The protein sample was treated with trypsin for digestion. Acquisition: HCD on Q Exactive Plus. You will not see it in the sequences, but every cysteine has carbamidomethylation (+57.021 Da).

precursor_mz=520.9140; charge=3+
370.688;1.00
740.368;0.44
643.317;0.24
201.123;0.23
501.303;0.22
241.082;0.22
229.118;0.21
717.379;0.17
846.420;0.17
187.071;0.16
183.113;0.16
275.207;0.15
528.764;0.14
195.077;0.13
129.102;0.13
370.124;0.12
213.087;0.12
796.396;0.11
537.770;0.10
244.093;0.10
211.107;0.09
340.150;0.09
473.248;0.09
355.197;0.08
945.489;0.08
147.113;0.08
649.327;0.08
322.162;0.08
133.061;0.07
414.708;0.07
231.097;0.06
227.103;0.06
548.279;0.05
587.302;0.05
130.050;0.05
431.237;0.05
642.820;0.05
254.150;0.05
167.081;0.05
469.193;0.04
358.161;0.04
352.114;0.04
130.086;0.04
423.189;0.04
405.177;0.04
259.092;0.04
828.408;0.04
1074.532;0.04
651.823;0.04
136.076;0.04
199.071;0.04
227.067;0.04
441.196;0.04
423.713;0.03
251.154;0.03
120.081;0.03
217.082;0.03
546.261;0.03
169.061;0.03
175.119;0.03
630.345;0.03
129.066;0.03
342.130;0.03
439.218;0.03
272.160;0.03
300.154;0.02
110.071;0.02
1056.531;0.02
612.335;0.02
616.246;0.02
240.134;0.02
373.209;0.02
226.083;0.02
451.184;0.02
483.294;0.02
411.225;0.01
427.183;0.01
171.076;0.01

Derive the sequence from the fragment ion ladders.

The 3+ precursor ion, m/z 520.9140, has neutral mass 1559.720 Da.

y series from the C-terminal end, starting value H2O + H+ (19.018):
y1 147.113: +128.095 = K
y2 275.207: +128.094 = K
y4 501.303: +226.096 = tentatively E + P, order unknown
y5 630.345: +129.042 = E
y6 717.379: +87.034 = S
y7 846.420: +129.041 = E
y8 945.489: +99.069 = V
y9 1074.532: +129.043 = E
Delta (MH+ - last y): 486.20 = a gap, left open

Here is the b series, read from the N-terminus and starting from a proton (1.007):
b2 259.092: +258.085 = a gap consistent with E + E
b(n) 616.246: +357.154 = a gap, left open

Across the two ladders, b 259.092 to the complement of y 1074.532: 228.11 = tentatively D + L/I, or E + V, or M + P, order unknown

Combined: <258.085><228.11>EVESE<226.096>KK. These steps give only the mass of each gap.

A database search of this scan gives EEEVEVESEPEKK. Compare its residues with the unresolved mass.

258.085: EE, 258.085 by calculation
228.11: EV, 228.111 by calculation
226.096: PE, 226.095 by calculation
The peptide's calculated mass is 1559.720 Da.

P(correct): 0.99
Matched peaks: y1+ (147.113) | y2+ (275.207) | y4+ (501.303) | y4++ (251.154) | y5+ (630.345) | y6+ (717.379) | y7+ (846.420) | y7++ (423.713) | y8+ (945.489) | y8++ (473.248) | y9+ (1074.532) | y9++ (537.770) | y10++ (587.302) | y11++ (651.823) | b2+ (259.092) | b5+ (616.246) | y1-H2O+ (129.102) | y1-NH3+ (130.086) | y4-H2O+ (483.294) | y5-H2O+ (612.335) | y7-H2O+ (828.408) | y7-H2O++ (414.708) | y9-H2O++ (528.764) | y11-H2O++ (642.820) | y11-NH3++ (643.317) | b2-H2O+ (241.082) | b3-H2O+ (370.124) | b4-H2O+ (469.193) | a2+ (231.097) | internal EEV-H2O (340.150) | internal PEK (355.197) | internal EEV (358.161)
Looks chimeric with: EGIPPDQQR, charge 2, m/z 520.26; its peaks: y1+ (175.119) | b2+ (187.071) | b3+ (300.154) | y3+ (431.237) | y4+ (546.261) | y6+ (740.368)